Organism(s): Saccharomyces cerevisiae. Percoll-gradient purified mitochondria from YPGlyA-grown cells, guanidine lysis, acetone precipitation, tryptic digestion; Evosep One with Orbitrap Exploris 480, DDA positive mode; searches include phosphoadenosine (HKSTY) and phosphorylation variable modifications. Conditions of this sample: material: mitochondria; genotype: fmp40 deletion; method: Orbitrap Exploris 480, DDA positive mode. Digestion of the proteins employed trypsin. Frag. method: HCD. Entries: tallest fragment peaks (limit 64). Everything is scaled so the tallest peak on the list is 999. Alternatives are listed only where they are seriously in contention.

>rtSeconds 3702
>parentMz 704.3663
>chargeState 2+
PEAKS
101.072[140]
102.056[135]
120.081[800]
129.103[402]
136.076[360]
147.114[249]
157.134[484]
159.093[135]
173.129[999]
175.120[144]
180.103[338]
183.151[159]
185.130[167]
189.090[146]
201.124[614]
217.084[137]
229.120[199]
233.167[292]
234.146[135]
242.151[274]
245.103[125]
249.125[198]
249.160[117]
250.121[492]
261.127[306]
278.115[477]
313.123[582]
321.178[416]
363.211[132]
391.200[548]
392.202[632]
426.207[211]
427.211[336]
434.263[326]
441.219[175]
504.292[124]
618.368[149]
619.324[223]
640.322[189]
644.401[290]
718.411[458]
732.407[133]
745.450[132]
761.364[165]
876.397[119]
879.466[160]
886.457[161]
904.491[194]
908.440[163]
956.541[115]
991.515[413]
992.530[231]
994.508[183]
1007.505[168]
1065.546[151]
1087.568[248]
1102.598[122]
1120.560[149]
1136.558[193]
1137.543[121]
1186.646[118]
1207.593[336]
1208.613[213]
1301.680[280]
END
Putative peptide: SLSESWGNLLSSK
Estimated confidence: secure, 99%
Alternative assignments: nothing close
Mods: none | Molecular formula: C61H98N16O22 | Theoretical neutral mass: 1406.7042 Da | Explained intensity: 29% | Bond coverage: 9 of 12 | Protein match: 3-oxoacyl-[acyl-carrier-protein] synthase homolog (CEM1, P39525) | Taxon: Saccharomyces cerevisiae | Precursor neutral mass: 1406.718 Da | Order taken from the database: S1-L2, G7-L9
Ion assignments:
* 147.11 = y1 +K
* 234.15 = y2 +S
* 321.18 = y3 +S
* 434.26 = y4 +L
* 718.41 = y7 +GNL
* 904.49 = y8 +W
* 991.52 = y9 +S
* 1120.56 = y10 +E
* 1207.59 = y11 +S
* 201.12 = b2 +SL
* 129.10 = y1-H2O
* 173.13 = a2
* 102.06 = imm. E
* 159.09 = imm. W